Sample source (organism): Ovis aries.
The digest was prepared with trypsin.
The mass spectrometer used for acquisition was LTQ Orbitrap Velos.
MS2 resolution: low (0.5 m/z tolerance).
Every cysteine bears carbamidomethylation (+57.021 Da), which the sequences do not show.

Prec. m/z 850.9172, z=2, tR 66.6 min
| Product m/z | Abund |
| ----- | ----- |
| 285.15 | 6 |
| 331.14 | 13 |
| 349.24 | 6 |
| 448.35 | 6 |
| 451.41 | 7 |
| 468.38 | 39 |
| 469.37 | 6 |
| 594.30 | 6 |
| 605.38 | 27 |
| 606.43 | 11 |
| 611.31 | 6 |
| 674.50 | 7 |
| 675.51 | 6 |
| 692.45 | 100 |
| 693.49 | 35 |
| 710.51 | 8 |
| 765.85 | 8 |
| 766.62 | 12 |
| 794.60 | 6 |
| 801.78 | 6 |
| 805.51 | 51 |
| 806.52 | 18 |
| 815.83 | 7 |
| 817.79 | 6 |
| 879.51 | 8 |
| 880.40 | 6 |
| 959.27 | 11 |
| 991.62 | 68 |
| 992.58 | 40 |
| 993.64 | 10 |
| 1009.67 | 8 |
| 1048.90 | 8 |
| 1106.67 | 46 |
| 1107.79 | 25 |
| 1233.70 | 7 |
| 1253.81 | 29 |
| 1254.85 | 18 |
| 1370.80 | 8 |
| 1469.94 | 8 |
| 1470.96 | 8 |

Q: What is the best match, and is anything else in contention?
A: VANYFDWISHHVGR - 0.99

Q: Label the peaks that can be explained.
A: 331.14 (y3), 468.38 (y4), 605.38 (y5), 692.45 (y6), 805.51 (y7), 991.62 (y8), 1106.67 (y9), 1253.81 (y10), 765.85 (y12++), 801.78 (y13++), 285.15 (b3), 448.35 (b4), 710.51 (b6), 1009.67 (b8), 1233.70 (b10), 1370.80 (b11), 1469.94 (b12), 451.41 (y4-NH3), 674.50 (y6-H2O), 879.51 (b7-NH3), 469.37 (y4 M+1), 606.43 (y5 M+1), 693.49 (y6 M+1), 806.52 (y7 M+1), 992.58 (y8 M+1), 1107.79 (y9 M+1), 1254.85 (y10 M+1), 1470.96 (b12 M+1)

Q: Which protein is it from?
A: Complement factor I (CFI, A0AC11CI71), residues 632 to 645; the same sequence is also encoded elsewhere (other genes: 1).

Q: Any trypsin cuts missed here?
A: No.

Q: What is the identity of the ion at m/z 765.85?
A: The signal at m/z 765.85 is annotated y12++: the last 12 residues (NYFDWISHHVGR), charge 2+.